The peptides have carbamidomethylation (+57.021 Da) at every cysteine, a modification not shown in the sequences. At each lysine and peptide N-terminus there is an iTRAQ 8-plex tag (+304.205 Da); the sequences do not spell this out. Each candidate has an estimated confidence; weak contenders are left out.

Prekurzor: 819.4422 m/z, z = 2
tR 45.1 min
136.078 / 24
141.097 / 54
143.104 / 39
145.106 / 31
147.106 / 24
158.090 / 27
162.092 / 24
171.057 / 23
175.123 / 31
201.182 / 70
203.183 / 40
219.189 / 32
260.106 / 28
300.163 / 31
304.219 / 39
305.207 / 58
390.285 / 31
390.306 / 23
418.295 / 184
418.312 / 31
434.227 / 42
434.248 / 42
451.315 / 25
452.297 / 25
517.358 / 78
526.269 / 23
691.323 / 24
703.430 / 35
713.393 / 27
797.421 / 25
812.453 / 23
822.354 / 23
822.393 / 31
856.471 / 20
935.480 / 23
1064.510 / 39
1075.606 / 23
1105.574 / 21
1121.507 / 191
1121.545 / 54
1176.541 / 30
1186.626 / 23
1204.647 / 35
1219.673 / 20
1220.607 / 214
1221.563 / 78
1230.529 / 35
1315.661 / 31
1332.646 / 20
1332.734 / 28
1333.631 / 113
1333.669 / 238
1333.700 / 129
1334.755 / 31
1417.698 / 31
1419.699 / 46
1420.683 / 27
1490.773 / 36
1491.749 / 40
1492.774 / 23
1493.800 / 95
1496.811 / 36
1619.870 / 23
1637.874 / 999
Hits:
1. LVGEIMQETGTR (99%)
Modifications: only the fixed ones; Calculated mass: 1636.8761 Da; Error: -3.8 ppm; Cleavages seen: 8 of 11; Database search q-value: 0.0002; Source protein: Vigilin (Hdlbp, Q8VDJ3); Organism: Mus musculus; Precursor neutral mass: 1636.870 Da
Peak assignments:
* 1637.874 = parent
* 1220.607 = y11
* 1121.507 = y10
* 418.295 = b1
* 517.358 = b2
* 1064.510 = y9
* 703.430 = b4
* 1204.647 = b8
* 822.393 = y7
* 158.090 = y1-NH3
* 691.323 = y6
* 1186.626 = b8-H2O
* 390.306 = a1
* 935.480 = y8
* 1075.606 = b7

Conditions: The sample was prepared from Mus musculus. Experimental condition: material: cultured fibroblast cells; time: 24 h treatment; medium: DMEM with 10% fetal bovine serum; mixed in run: normal NIH-3T3 and Ras-transformed NIH-3T3 cells treated with vehicle (DMSO), geldanamycin, PU-H71 or pochoxime A. Protein digestion was performed with trypsin. The instrument used was TripleTOF 5600.